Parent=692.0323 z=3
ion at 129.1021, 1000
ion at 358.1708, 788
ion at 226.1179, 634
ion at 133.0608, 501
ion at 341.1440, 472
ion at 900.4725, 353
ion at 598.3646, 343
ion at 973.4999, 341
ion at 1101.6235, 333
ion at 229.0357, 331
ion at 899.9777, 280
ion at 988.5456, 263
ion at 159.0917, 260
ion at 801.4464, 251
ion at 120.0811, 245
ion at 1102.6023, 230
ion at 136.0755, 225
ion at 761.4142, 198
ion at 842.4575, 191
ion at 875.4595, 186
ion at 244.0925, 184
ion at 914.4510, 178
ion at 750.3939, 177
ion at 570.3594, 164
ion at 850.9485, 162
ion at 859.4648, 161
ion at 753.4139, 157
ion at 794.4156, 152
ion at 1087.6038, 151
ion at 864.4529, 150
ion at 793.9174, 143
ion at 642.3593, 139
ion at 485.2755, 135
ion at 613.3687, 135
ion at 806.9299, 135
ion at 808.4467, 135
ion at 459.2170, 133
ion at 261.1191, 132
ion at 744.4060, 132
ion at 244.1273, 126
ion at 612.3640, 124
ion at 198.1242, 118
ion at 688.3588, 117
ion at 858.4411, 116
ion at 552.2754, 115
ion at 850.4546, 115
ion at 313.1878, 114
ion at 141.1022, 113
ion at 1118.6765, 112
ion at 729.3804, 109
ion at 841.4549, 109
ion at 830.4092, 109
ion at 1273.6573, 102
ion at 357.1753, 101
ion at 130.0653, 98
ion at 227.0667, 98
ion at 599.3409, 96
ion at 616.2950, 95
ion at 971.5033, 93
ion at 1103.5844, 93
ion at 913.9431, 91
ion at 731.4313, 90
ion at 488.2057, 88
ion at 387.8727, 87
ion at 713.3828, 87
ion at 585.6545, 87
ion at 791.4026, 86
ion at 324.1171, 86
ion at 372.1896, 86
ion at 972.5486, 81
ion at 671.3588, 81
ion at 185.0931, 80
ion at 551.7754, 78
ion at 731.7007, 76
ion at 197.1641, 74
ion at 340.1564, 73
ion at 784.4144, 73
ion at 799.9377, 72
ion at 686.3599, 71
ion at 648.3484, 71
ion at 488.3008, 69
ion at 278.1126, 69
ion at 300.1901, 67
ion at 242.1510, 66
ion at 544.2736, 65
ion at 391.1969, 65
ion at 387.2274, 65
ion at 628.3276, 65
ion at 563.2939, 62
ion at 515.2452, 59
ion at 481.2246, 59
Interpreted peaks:
* 133.0608 = y1 +N
* 261.1191 = y2 +Q
* 358.1708 = y3 +P
* 459.2170 = y4 +T
* 973.4999 = y16^2+
* 244.1273 = b2 +KD
* 372.1896 = b3 +Q
* 485.2755 = b4 +L
* 598.3646 = b5 +I
* 761.4142 = b6 +Y
* 875.4595 = b7 +N
* 988.5456 = b8 +L
* 1101.6235 = b9 +L
* 744.4060 = b12^2+ +KEE
* 808.4467 = b13^2+ +Q
* 971.5033 = b16^2+ +TPQ
* 244.0925 = y2-17
* 341.1440 = y3-17
* 226.1179 = b2-18
* 858.4411 = b7-17
* 799.9377 = b13-17^2+
* 850.4546 = b14-17^2+
* 570.3594 = a5
* 686.3599 = prec-17^3+
* 357.1753 = DQL internal
* 391.1969 = IYN internal
* 515.2452 = KEEQ internal
* 136.0755 = Y immonium
* 850.9485 = b14-17^2+ iso1
Top candidate: KDQLIYNLLKEEQTPQN
ID confidence: high
Chemical formula: C91H148N24O31
Calculated monoisotopic mass: 2073.0742 Da
Precursor mass error: +0.4 ppm
Intensity explained: 43%
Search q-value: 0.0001

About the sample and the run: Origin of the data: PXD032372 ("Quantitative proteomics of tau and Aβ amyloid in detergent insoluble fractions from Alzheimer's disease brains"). The sample was obtained from Homo sapiens. Sample details: material: frontal cortex; clinical group: Alzheimer's disease. The digesting enzyme was Lys-N. Instrument: Orbitrap Eclipse; fragmentation: HCD.